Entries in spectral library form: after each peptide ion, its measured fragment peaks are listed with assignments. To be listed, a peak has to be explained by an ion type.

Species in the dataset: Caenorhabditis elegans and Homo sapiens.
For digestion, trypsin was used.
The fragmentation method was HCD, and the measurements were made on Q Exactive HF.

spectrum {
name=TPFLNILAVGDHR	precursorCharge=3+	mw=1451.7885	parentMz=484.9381
peak_mz      int          assignment
======================================
110.072      343          imm(H)
120.081      716          imm(F)
158.093      55           y1-17
171.113      173          a2
175.119      337          y1
185.128      49           int(LA)
199.108      126          b2
200.140      53           int(LN-28)
217.134      70           int(PF-28)
228.134      135          int(LN)
242.616      60           y4^2
245.129      108          int(PF)
292.150      94           y5^2
312.178      999          y2
341.217      52           int(LNI)
346.175      59           b3
358.214      63           int(PFL)
459.262      59           b4
472.253      95           int(PFLN)
573.301      226          b5
583.295      199          y5
585.340      103          int(PFLNI)
654.333      446          y6
668.372      52           b6-18
669.360      48           b6-17
686.385      173          b6
767.416      87           y7
}
Estimated confidence: confident

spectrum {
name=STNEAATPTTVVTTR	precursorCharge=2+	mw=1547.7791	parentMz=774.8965
peak_mz      int          assignment
======================================
171.077      75           b2-18
175.119      287          y1
189.087      83           b2
297.121      66           int(NEA-18)
315.130      163          int(NEA)
345.141      66           int(TNE)
377.215      60           y3
414.161      67           b4-18
415.143      66           b4-17
432.172      159          b4
476.283      73           y4
874.499      999          y8
975.551      473          y9
1046.586     627          y10
1117.626     349          y11
1246.660     77           y12
}
Estimated confidence: confident

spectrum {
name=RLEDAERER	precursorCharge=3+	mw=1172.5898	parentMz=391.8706
peak_mz      int          assignment
======================================
84.045       164          imm(E-18)
86.097       340          imm(L/I)
88.040       332          imm(D)
102.056      203          imm(E)
112.087      208          imm(R-17)
127.087      71           b2-17^2
158.093      84           y1-17
175.119      544          y1
230.634      141          y3^2
270.193      80           b2
304.162      96           y2
330.675      999          y5^2
386.196      201          prec-17^3
388.189      76           y6^2
399.235      117          b3
443.232      99           y3-17
452.709      70           y7^2
491.245      72           b8-18^2
497.234      102          b4-17
509.252      284          y8^2
514.261      486          b4
572.278      116          y4-17
}
Estimated confidence: confident